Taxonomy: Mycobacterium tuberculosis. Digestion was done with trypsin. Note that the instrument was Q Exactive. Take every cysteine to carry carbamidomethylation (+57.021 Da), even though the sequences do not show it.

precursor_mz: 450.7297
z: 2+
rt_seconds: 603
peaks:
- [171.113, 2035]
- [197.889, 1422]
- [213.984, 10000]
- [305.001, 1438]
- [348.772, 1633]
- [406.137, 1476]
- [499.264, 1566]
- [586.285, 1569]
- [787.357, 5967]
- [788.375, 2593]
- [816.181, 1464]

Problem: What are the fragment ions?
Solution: y4 (499.264), y5 +S (586.285), y8 +GGS (787.357), b2 +LG (171.113)

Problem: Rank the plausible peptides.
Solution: LGGSSSHQK - very strong